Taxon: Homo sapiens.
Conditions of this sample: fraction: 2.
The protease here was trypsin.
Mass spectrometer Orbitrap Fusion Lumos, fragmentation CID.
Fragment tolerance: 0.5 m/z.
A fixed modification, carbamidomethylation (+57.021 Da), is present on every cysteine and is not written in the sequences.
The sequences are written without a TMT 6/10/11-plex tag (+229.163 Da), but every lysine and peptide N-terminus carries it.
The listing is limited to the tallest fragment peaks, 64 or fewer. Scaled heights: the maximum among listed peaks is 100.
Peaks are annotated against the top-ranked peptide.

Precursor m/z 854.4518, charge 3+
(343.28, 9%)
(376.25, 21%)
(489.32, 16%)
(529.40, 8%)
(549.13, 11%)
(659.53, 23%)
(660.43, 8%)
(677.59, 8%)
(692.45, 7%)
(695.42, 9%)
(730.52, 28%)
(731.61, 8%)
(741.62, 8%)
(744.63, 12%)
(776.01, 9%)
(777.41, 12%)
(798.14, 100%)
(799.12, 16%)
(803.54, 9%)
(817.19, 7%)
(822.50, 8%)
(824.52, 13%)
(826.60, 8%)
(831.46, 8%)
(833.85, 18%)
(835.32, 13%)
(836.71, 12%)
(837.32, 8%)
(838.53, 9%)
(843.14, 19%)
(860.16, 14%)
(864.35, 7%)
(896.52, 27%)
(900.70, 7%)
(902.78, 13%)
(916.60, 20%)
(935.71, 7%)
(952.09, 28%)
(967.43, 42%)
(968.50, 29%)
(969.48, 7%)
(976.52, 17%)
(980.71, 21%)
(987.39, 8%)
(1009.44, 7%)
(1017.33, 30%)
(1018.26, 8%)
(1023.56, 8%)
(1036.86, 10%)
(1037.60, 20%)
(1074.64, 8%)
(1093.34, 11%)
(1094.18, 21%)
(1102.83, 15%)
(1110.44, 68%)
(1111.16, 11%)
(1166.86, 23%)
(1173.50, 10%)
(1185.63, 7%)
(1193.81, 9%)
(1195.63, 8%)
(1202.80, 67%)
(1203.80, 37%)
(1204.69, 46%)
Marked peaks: b1 = 343.28; y1 = 376.25; y2 = 489.32; b2 = 529.40; y4 = 659.53; y4 isotope = 660.43; y11++ = 677.59; b3 = 692.45; y5 = 730.52; y5 isotope = 731.61; y12++ = 741.62; b9++ = 744.63; y13++ = 798.14; b11-H2O++ = 822.50; y6-NH3 = 826.60; b11++ = 831.46; b12++ = 860.16; y7 = 900.70; b13++ = 916.60; y15++ = 935.71; b14++ = 952.09; b5 = 967.43; b5 isotope = 968.50; b15++ = 980.71; y16++ = 1017.33; y9 = 1074.64; y17++ = 1110.44
Peptide call: LWYCDLQQESSGIAGILK and a sodium ion in place of a proton (+21.982 Da), position not fixed by the fragments (confidence 0.90)
From protein: Prolyl endopeptidase (PREP, P48147)
Position in protein: 261-278
Taxon: Homo sapiens